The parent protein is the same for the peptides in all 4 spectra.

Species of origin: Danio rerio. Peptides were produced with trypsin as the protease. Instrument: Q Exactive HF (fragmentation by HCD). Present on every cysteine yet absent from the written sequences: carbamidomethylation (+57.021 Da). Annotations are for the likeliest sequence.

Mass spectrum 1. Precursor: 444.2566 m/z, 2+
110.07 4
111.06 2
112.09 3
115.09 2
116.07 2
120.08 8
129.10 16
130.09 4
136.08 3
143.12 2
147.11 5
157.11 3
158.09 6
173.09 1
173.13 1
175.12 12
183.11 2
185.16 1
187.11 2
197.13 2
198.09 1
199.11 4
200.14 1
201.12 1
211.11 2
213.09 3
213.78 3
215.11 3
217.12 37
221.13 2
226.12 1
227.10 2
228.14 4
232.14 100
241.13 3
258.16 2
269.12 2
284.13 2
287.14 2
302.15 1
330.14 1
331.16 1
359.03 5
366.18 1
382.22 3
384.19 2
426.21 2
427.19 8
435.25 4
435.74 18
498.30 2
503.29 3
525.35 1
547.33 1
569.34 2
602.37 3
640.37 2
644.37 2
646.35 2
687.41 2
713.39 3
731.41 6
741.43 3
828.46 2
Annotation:
175.12: y1
232.14: y2
503.29: y5
602.37: y6
731.41: y7
498.30: b4
569.34: b5
713.39: b7
157.11: y1-H2O
158.09: y1-NH3
215.11: y2-NH3
302.15: y3-NH3
269.12: b2-NH3
258.16: a2
435.25: precursor-H2O^2+
435.74: precursor-NH3^2+
112.09: imm. R-NH3
Peptide call: REVLASGR (99%)

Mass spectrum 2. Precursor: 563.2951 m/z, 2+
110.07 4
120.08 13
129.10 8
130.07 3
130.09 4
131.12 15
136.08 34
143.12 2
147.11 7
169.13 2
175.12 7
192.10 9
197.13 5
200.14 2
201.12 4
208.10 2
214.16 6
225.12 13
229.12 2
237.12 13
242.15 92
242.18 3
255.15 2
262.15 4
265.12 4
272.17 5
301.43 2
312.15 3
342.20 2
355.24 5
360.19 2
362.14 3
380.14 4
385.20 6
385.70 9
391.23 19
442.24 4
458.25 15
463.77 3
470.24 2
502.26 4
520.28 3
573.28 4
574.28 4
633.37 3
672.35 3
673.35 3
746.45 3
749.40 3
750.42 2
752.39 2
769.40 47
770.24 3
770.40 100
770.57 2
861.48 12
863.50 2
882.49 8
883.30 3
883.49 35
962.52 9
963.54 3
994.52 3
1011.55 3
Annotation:
147.11: y1
391.23: y3
520.28: y4
633.37: y5
746.45: y6
861.48: y7
962.52: y8
265.12: b2
380.14: b3
129.10: y1-H2O
130.09: y1-NH3
502.26: y4-H2O
362.14: b3-H2O
237.12: a2
342.20: internal DLL
120.08: imm. F
136.08: imm. Y
Peptide call: YTDLLEPFK (99%)
Probably mixed in: IQIPVDWPR (2+), giving y1 175.12, b2 242.15, y2 272.17, b3 355.24, y3 458.25, y4 573.28, y5 672.35, y6 769.40, y7 882.49

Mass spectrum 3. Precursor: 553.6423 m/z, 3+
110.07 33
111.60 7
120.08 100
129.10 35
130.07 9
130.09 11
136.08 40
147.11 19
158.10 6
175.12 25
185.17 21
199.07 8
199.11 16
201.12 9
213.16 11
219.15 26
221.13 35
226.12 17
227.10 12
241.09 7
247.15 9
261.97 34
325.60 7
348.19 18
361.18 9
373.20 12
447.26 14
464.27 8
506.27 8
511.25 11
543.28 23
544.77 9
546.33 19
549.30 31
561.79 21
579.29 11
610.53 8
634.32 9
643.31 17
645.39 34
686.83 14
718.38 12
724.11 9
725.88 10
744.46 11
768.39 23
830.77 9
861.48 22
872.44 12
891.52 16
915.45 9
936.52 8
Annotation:
147.11: y1
348.19: y4
447.26: y5
546.33: y6
645.39: y7
744.46: y8
891.52: y9
543.28: b5
768.39: b7
915.45: b8
129.10: y1-H2O
130.09: y1-NH3
120.08: imm. F
Peptide call: KEEGVPQFVVVVSGGK (99%)

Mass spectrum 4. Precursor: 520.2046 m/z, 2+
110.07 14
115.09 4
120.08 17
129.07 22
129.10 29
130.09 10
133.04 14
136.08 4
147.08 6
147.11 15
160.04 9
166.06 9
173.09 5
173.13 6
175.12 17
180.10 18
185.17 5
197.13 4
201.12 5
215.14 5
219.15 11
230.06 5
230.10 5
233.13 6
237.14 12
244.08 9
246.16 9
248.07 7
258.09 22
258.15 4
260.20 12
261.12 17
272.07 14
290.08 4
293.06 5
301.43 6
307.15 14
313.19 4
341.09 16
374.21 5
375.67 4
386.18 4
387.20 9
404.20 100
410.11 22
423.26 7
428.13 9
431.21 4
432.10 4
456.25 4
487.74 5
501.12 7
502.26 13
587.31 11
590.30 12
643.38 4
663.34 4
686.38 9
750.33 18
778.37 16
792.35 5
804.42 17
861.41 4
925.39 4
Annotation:
147.11: y1
307.15: y2
404.20: y3
590.30: y5
750.33: y6
375.67: y6^2+
290.08: b2
129.10: y1-H2O
130.09: y1-NH3
386.18: y3-H2O
272.07: b2-H2O
432.10: b3-H2O
133.04: imm. C(cam)
Peptide call: ECCSVPCK (98%)

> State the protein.
Uncharacterized protein col6a3 isoform X1 (col6a3, A0AC58GGD6).